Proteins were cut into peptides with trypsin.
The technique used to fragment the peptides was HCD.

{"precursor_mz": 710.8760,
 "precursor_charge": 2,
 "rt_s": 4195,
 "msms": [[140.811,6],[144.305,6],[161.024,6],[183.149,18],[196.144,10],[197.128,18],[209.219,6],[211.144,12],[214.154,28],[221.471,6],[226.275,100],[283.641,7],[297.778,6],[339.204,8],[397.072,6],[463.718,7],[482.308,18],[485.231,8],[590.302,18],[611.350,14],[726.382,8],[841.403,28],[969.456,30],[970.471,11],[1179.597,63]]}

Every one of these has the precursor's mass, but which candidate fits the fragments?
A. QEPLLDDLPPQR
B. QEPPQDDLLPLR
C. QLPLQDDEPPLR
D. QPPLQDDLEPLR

C, sequence QLPLQDDEPPLR. Totals of matched b and y ions: 0 for A, 0 for B, 9 for C and 0 for D.

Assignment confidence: very high, 99%
Peak labels:
1179.597: y10
969.456: y8
214.154: a2
841.403: y7
590.302: y10^2
183.149: internal LP-28
482.308: y4
611.350: y5
211.144: internal LP
726.382: y6
339.204: b3
485.231: y8^2